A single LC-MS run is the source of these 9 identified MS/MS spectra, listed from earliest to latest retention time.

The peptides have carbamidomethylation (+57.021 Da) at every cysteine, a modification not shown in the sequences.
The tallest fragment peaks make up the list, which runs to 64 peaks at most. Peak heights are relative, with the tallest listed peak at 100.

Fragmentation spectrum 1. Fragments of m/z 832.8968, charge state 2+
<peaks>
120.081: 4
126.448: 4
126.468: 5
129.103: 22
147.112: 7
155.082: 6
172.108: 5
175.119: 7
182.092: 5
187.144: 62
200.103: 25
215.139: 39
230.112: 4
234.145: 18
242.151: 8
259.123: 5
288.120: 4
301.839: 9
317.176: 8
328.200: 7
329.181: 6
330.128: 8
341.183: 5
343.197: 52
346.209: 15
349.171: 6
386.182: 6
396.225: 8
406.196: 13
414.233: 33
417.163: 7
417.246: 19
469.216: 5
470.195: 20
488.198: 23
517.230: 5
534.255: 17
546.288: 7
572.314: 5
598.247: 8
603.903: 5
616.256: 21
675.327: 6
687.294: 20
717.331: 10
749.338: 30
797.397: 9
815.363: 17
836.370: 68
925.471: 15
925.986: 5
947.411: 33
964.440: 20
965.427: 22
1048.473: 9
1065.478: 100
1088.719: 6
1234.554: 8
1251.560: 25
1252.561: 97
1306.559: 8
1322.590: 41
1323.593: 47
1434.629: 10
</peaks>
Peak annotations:
147.112 → y1
234.145 → y2
349.171 → y3
406.196 → y4
534.255 → y5
749.338 → y7
836.370 → y8
964.440 → y9
1065.478 → y10
1251.560 → y11
1322.590 → y12
215.139 → b2
343.197 → b3
414.233 → b4
129.103 → y1-H2O
517.230 → y5-NH3
947.411 → y9-NH3
396.225 → b4-H2O
187.144 → a2
172.108 → int. QA-CO
200.103 → int. QA
230.112 → int. TQ
242.151 → int. LQ
386.182 → int. QAW
1323.593 → y12 13C
Likeliest peptide: TLQAWTQSSQQGDSK [0.99]
Neutral mass: 1663.779 Da

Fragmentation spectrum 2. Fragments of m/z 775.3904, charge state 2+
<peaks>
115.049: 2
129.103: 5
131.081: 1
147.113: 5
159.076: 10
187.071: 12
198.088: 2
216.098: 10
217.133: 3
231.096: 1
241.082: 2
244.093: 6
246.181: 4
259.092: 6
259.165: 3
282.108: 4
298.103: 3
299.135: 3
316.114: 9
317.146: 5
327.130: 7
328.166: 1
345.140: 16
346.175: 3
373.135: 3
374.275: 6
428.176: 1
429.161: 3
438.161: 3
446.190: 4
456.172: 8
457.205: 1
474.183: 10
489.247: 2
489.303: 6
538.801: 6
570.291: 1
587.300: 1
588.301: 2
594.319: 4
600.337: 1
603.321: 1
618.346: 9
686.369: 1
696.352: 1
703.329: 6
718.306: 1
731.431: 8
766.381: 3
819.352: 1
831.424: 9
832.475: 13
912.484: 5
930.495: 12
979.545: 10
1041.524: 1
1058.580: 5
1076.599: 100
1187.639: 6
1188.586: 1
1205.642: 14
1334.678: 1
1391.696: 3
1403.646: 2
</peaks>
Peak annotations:
147.113 → y1
246.181 → y2
374.275 → y3
489.303 → y4
618.346 → y5
731.431 → y6
832.475 → y7
979.545 → y8
1076.599 → y9
538.801 → y9(2+)
1205.642 → y10
603.321 → y10(2+)
1334.678 → y11
1391.696 → y12
696.352 → y12(2+)
159.076 → b2
216.098 → b3
345.140 → b4
474.183 → b5
718.306 → b7
819.352 → b8
129.103 → y1-H2O
600.337 → y5-H2O
1058.580 → y9-H2O
1187.639 → y10-H2O
594.319 → y10-H2O(2+)
198.088 → b3-H2O
327.130 → b4-H2O
456.172 → b5-H2O
131.081 → a2
317.146 → a4
446.190 → a5
766.381 → parent-H2O(2+)
115.049 → int. GG
187.071 → int. GE
231.096 → int. EE-CO
241.082 → int. EE-H2O
244.093 → int. GGE
259.092 → int. EE
298.103 → int. GEE-H2O
316.114 → int. GEE
328.166 → int. PFT-H2O
346.175 → int. PFT
373.135 → int. GGEE
588.301 → int. PFTIE
703.329 → int. PFTIED
Likeliest peptide: TGGEEPFTIEDKVK [0.99]
Neutral mass: 1548.766 Da

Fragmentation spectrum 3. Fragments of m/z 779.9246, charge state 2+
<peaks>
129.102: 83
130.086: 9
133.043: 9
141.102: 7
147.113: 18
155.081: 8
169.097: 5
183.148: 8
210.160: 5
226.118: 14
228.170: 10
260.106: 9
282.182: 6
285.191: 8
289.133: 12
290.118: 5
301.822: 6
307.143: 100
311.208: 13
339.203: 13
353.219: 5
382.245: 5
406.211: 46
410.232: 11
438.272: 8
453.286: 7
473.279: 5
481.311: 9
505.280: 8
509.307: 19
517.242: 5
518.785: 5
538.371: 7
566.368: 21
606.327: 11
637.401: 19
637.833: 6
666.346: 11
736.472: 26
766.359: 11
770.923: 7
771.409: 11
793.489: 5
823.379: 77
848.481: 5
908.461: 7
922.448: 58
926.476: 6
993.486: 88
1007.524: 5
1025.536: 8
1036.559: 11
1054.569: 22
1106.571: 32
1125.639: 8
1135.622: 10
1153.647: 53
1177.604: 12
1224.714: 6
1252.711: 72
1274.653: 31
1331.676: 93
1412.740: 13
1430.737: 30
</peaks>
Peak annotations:
147.113 → y1
307.143 → y2
406.211 → y3
505.280 → y4
606.327 → y5
766.359 → y6
823.379 → y7
922.448 → y8
993.486 → y9
1106.571 → y10
1177.604 → y11
1274.653 → y12
637.833 → y12(2+)
1331.676 → y13
666.346 → y13(2+)
1430.737 → y14
228.170 → b2
285.191 → b3
382.245 → b4
453.286 → b5
566.368 → b6
637.401 → b7
736.472 → b8
793.489 → b9
1054.569 → b11
1153.647 → b12
1252.711 → b13
1412.740 → b14
129.102 → y1-H2O
130.086 → y1-NH3
289.133 → y2-H2O
290.118 → y2-NH3
210.160 → b2-H2O
1036.559 → b11-H2O
518.785 → b11-H2O(2+)
1135.622 → b12-H2O
538.371 → a6
1125.639 → a12
1224.714 → a13
770.923 → parent-H2O(2+)
771.409 → parent-NH3(2+)
141.102 → int. PA-CO
155.081 → int. GP
169.097 → int. PA
226.118 → int. GPA
260.106 → int. VC
282.182 → int. PAL
339.203 → int. GPAL
353.219 → int. PALA
509.307 → int. PALAVG
133.043 → immonium C(cam)
Likeliest peptide: KVGPALAVGCTVVCK [0.99]
Neutral mass: 1557.835 Da

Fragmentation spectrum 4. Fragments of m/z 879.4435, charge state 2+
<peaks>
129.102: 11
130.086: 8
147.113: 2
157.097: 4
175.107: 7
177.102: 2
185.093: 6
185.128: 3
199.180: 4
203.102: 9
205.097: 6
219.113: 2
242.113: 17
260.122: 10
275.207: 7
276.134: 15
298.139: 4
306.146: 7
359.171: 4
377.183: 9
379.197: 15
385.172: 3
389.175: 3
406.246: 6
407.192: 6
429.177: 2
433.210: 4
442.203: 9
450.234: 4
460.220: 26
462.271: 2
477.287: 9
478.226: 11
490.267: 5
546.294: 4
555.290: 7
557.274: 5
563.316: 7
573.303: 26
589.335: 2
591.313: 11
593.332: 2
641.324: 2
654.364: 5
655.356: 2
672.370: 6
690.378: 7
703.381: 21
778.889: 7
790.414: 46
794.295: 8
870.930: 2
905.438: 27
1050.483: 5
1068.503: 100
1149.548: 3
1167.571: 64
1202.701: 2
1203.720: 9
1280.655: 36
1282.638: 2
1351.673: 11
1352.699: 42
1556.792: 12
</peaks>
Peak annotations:
147.113 → y1
275.207 → y2
406.246 → y3
477.287 → y4
703.381 → y6
790.414 → y7
905.438 → y8
1068.503 → y9
1167.571 → y10
1280.655 → y11
203.102 → b2
260.122 → b3
407.192 → b4
478.226 → b5
591.313 → b6
690.378 → b7
129.102 → y1-H2O
130.086 → y1-NH3
1050.483 → y9-H2O
1149.548 → y10-H2O
185.093 → b2-H2O
242.113 → b3-H2O
460.220 → b5-H2O
573.303 → b6-H2O
672.370 → b7-H2O
175.107 → a2
379.197 → a4
450.234 → a5
563.316 → a6
870.930 → parent-NH3(2+)
177.102 → int. GF-CO
185.128 → int. AL
205.097 → int. GF
219.113 → int. FA
276.134 → int. GFA
298.139 → int. PEA
306.146 → int. TGF
377.183 → int. TGFA
385.172 → int. SPEA
429.177 → int. PEAM
557.274 → int. PEAMK
Likeliest peptide: TTGFALVYDSPEAMKK [0.99]
Neutral mass: 1756.872 Da

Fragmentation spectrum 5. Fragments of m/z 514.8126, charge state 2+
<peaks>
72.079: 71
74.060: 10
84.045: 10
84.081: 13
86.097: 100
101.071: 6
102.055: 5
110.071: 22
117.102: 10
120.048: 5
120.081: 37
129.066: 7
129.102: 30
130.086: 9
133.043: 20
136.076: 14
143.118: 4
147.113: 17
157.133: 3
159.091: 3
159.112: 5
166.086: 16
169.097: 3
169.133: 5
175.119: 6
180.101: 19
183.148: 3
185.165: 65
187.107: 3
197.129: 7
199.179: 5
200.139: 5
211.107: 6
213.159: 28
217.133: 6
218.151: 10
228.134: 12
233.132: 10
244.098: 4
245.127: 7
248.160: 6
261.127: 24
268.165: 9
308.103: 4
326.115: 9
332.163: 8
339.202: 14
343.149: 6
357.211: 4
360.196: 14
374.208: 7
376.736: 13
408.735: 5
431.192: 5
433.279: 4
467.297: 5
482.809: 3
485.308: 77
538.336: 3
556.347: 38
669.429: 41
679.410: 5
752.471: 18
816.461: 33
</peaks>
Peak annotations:
147.113 → y1
218.151 → y2
485.308 → y5
556.347 → y6
669.429 → y7
816.461 → y8
408.735 → y8(2+)
213.159 → b2
360.196 → b3
129.102 → y1-H2O
130.086 → y1-NH3
200.139 → y2-H2O
752.471 → y8-CH4SO
376.736 → y8-CH4SO(2+)
185.165 → a2
169.097 → int. AP
233.132 → int. LM[Oxidation]-CO
261.127 → int. LM[Oxidation]
268.165 → int. PGL
332.163 → int. M[Oxidation]LA
339.202 → int. LAPG
374.208 → int. LM[Oxidation]L
72.079 → immonium V
84.081 → immonium K-NH3
86.097 → immonium L/I
Likeliest peptide: VLM[Oxidation]LAPGLAK [0.99]
Neutral mass: 1027.611 Da

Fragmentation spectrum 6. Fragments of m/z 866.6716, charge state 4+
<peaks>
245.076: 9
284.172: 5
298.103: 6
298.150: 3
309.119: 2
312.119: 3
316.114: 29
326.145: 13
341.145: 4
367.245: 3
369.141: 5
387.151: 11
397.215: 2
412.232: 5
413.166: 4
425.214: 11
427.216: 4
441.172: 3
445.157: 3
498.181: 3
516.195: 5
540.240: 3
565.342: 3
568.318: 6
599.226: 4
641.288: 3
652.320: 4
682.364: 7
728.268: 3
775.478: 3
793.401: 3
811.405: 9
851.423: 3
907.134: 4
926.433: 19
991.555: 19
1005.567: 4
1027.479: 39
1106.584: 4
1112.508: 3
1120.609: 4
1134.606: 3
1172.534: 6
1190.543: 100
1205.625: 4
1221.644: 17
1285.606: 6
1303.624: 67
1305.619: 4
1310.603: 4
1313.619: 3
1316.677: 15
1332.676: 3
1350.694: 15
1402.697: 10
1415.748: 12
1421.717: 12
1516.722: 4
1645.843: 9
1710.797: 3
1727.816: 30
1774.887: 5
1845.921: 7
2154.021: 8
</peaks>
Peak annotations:
284.172 → y2
412.232 → y3
568.318 → y5
682.364 → y6
811.405 → y7
926.433 → y8
1027.479 → y9
1190.543 → y10
1303.624 → y11
652.320 → y11(2+)
1402.697 → y12
1516.722 → y13
1727.816 → y15
2154.021 → y19
316.114 → b3
387.151 → b4
516.195 → b5
1112.508 → b10
793.401 → y7-H2O
1172.534 → y10-H2O
1285.606 → y11-H2O
1710.797 → y15-NH3
1350.694 → y24-H2O(2+)
298.103 → b3-H2O
369.141 → b4-H2O
498.181 → b5-H2O
599.226 → b6-H2O
728.268 → b7-H2O
245.076 → int. DE
326.145 → int. PNN
367.245 → int. PLR
425.214 → int. PNNV
427.216 → int. PITD
441.172 → int. DPNN
445.157 → int. DEAE
565.342 → int. PLRPT
Likeliest peptide: ADEAETEPLRPTPITDPNNVIYTDENGVQHK [0.99]
Neutral mass: 3462.657 Da

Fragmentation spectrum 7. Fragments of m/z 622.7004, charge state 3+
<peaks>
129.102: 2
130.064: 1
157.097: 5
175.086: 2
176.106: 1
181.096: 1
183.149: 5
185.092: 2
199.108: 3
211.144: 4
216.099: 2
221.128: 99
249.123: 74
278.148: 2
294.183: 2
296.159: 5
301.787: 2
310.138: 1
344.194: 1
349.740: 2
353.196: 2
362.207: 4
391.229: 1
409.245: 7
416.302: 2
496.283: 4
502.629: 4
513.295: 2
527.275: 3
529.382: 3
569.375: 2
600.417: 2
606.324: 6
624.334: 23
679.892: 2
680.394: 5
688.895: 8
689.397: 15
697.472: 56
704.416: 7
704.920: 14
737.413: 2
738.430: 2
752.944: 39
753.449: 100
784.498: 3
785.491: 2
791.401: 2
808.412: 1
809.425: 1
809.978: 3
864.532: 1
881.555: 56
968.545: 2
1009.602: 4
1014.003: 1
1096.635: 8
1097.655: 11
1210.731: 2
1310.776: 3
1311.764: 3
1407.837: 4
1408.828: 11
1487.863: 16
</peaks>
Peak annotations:
416.302 → y3
529.382 → y4
600.417 → y5
697.472 → y6
784.498 → y7
881.555 → y8
1009.602 → y9
1096.635 → y10
1310.776 → y12
1407.837 → y13
704.416 → y13(2+)
752.944 → y14(2+)
249.123 → b2
362.207 → b3
129.102 → y1-H2O
864.532 → y8-NH3
1487.863 → y14-NH3
344.194 → b3-H2O
221.128 → a2
157.097 → int. PS-CO
181.096 → int. PT-H2O
183.149 → int. LP-CO
185.092 → int. PS
199.108 → int. PT
211.144 → int. LP
216.099 → int. SQ
278.148 → int. PPT-H2O
296.159 → int. PPT
409.245 → int. LPPT
624.334 → int. PPTLSQ
Likeliest peptide: TFLPPTLSQPSPALLRK [0.99]
Neutral mass: 1865.079 Da

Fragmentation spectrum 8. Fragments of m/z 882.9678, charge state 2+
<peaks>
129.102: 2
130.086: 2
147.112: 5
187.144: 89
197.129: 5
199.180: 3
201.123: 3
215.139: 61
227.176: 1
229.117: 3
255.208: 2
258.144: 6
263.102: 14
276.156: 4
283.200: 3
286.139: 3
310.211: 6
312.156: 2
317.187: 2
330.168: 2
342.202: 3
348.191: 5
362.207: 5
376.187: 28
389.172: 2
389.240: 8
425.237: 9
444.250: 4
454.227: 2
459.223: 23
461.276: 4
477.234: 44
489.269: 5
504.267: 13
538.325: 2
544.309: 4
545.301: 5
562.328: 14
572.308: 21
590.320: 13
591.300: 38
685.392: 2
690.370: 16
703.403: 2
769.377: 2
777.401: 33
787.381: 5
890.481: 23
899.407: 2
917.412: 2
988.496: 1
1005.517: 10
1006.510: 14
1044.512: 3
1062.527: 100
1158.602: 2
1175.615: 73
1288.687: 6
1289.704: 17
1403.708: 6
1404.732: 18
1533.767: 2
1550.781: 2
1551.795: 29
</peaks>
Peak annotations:
147.112 → y1
276.156 → y2
389.240 → y3
504.267 → y4
591.300 → y5
690.370 → y6
777.401 → y7
890.481 → y8
1005.517 → y9
1062.527 → y10
1175.615 → y11
1288.687 → y12
1403.708 → y13
1550.781 → y14
215.139 → b2
362.207 → b3
477.234 → b4
590.320 → b5
703.403 → b6
129.102 → y1-H2O
130.086 → y1-NH3
258.144 → y2-H2O
988.496 → y9-NH3
1044.512 → y10-H2O
1158.602 → y11-NH3
1533.767 → y14-NH3
197.129 → b2-H2O
459.223 → b4-H2O
572.308 → b5-H2O
685.392 → b6-H2O
187.144 → a2
562.328 → a5
199.180 → int. IL-CO
201.123 → int. LS
227.176 → int. IL
229.117 → int. DI
263.102 → int. FD
286.139 → int. LGD
342.202 → int. DIL
376.187 → int. IFD
489.269 → int. IFDI
Likeliest peptide: TIFDILGDLSVSDLEK [0.99]
Neutral mass: 1763.921 Da

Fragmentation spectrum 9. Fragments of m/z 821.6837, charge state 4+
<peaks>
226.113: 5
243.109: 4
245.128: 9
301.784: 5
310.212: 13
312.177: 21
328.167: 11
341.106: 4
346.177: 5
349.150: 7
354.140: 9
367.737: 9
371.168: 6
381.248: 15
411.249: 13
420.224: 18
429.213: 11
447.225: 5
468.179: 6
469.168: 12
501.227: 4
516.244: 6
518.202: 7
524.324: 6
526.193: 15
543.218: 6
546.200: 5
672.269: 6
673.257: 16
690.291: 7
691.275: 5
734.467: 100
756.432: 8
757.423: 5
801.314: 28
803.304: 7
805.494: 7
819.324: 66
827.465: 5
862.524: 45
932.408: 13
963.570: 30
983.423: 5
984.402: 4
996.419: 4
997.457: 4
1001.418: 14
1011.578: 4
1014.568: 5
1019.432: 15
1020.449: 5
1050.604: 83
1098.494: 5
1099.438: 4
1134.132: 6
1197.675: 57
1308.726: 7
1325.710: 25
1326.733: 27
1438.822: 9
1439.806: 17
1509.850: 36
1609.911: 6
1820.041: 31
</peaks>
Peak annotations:
312.177 → y2
411.249 → y3
524.324 → y4
734.467 → y6
367.737 → y6(2+)
805.494 → y7
862.524 → y8
963.570 → y9
1050.604 → y10
1197.675 → y11
1325.710 → y12
1438.822 → y13
1509.850 → y14
243.109 → b3
371.168 → b4
543.218 → b6
690.291 → b7
819.324 → b8
932.408 → b9
1019.432 → b10
354.140 → b4-NH3
468.179 → b5-H2O
469.168 → b5-NH3
526.193 → b6-NH3
672.269 → b7-H2O
673.257 → b7-NH3
801.314 → b8-H2O
1001.418 → b10-H2O
1098.494 → b11-H2O
245.128 → int. PF
310.212 → int. PLV
328.167 → int. PFT-H2O
346.177 → int. PFT
381.248 → int. PLVA
447.225 → int. GFEI
Likeliest peptide: QGGQDGFEISPFTTPLVALQFSTGAPLLVHR [0.99]
Neutral mass: 3282.706 Da

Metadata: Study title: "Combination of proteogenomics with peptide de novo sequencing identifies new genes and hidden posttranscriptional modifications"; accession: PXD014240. The sample material stems from Sordaria macrospora. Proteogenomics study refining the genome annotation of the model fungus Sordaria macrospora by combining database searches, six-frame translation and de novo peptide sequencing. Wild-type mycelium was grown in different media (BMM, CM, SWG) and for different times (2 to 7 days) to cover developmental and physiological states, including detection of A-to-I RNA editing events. Conditions of this sample: strain: R19027 (wild type); genotype: wild type; genome: PRJNA391581; material: mycelium; time: 7 days; medium: BMM liquid medium; method: trypsin digestion, pH 8. Enzyme used for proteolysis: trypsin.